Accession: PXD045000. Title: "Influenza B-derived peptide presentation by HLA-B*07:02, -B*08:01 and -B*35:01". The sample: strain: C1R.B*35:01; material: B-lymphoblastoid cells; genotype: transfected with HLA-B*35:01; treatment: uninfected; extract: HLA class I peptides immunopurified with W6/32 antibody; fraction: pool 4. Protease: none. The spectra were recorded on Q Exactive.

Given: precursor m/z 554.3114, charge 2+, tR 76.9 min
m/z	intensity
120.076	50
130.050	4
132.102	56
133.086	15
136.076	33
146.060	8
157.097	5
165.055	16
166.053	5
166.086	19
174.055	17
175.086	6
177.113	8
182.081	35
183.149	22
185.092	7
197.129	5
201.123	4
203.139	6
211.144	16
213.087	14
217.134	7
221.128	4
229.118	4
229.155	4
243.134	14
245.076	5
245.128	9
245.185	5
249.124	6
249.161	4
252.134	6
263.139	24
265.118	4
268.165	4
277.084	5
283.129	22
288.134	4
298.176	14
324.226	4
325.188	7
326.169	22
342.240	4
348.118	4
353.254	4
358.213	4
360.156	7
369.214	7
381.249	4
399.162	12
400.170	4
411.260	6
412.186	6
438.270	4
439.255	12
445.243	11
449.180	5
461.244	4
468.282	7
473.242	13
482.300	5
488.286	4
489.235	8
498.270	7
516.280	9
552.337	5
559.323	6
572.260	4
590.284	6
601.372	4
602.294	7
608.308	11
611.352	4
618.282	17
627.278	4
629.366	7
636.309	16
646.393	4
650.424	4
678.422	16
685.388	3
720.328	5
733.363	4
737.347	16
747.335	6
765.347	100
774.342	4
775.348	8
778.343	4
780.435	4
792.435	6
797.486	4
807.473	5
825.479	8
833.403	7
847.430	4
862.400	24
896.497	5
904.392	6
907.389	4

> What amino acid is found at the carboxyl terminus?
Tyrosine, Y.

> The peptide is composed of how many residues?
Residues: 10.

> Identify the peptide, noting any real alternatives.
* SPILGPLFTY (99%)

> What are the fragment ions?
182.08 → y1
136.08 → Y immonium
283.13 → y2
678.42 → b7
298.18 → b3
825.48 → b8
468.28 → b5
185.09 → b2
792.44 → y7-H2O
412.19 → y3-H2O
411.26 → b4
807.47 → b8-H2O
157.10 → a2
265.12 → y2-H2O
650.42 → a7
Probable second peptide in the scan: FPDLYEPIL, 2+, precursor 553.79. Ions: y1 132.10, b2 245.13, y2 245.19, y3 342.24, b3 360.16, b4 473.24, b6 765.35, b7 862.40